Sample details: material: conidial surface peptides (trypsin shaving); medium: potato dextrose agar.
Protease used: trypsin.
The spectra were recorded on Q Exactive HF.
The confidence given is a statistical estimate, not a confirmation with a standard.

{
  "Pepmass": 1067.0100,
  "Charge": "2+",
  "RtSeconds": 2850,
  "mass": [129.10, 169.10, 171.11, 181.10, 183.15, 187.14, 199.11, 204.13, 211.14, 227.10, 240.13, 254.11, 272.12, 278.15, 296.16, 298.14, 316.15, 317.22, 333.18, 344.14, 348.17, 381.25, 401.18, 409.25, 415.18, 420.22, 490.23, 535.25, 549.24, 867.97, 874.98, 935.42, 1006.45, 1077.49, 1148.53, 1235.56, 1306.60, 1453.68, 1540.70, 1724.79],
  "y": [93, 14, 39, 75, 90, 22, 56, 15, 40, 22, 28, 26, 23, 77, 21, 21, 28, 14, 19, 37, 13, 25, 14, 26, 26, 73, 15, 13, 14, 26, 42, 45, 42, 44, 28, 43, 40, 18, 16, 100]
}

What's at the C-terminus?
R, that is, arginine.

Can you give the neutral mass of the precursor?
It comes to 2132.005 Da, via (m/z − 1.00728) × 2.

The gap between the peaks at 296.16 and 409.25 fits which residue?
Difference 113.09, in line with leucine or isoleucine (L/I) (residue mass 113.08).

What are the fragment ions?
420.22 -> y4, 535.25 -> y5, 935.42 -> y9, 1006.45 -> y10, 1077.49 -> y11, 1148.53 -> y12, 1235.56 -> y13, 1306.60 -> y14, 1453.68 -> y15, 1540.70 -> y16, 1724.79 -> y18, 199.11 -> b2, 296.16 -> b3, 409.25 -> b4, 181.10 -> b2-H2O, 278.15 -> b3-H2O, 171.11 -> a2, 381.25 -> a4, 183.15 -> int(PL-CO), 211.14 -> int(PL), 254.11 -> int(PSS-H2O), 272.12 -> int(PSS), 490.23 -> int(PSSFA)

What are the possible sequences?
PTPLPSSFASAAAGNTQDASSR 99%

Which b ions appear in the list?
b2, b3 and b4.